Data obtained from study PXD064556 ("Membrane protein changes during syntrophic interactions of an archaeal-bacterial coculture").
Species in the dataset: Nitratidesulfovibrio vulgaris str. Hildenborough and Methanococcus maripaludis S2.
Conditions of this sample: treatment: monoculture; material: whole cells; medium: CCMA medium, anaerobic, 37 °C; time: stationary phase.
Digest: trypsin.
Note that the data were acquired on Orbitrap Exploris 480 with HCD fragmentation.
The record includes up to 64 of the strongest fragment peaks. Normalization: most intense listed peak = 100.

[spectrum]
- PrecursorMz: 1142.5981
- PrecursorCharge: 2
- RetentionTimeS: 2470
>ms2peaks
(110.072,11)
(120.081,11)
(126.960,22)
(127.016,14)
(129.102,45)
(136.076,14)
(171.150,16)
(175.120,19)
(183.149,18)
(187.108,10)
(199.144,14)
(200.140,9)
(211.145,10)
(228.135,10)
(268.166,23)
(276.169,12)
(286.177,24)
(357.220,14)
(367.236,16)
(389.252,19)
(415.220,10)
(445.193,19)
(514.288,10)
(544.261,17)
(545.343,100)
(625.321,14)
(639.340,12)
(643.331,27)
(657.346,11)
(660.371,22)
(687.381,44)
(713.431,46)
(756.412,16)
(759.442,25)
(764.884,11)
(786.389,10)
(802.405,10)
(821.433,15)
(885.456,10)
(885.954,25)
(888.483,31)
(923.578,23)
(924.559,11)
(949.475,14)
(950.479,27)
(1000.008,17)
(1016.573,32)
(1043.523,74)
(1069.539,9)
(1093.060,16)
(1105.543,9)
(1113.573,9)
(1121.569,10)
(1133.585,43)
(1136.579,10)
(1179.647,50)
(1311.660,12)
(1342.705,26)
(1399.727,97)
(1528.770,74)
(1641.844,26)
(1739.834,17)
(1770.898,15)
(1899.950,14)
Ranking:
* VVSVEEIEGYYKEVDGVITR (99%)
Theoretical neutral mass: 2283.1634 Da | Error: +8.0 ppm | Intensity explained: 72% | Organism: Methanococcus maripaludis | Measured neutral mass: 2283.182 Da | Residues the ladder does not order: G16-V17
Ion assignments:
- imm Y, 136.08
- a2, 171.15
- y1, 175.12
- int VS, 187.11
- b2, 199.14
- b3-H2O, 268.17
- y2, 276.17
- b3, 286.18
- b4-H2O, 367.24
- y3, 389.25
- int VSVE, 415.22
- int SVEE, 445.19
- b5, 514.29
- y5, 545.34
- b6-H2O, 625.32
- b6, 643.33
- y6, 660.37
- b7, 756.41
- y7, 759.44
- y13^2, 764.88
- y14^2, 821.43
- b8, 885.46
- y15^2, 885.95
- y8, 888.48
- y16^2, 950.48
- y17^2, 1000.01
- y9, 1016.57
- y18^2, 1043.52
- y19^2, 1093.06
- b10, 1105.54
- precursor-H2O^2, 1133.59
- y10, 1179.65
- y11, 1342.71
- y12, 1399.73
- y13, 1528.77
- y14, 1641.84
- b15, 1739.83
- y15, 1770.90
- y16, 1899.95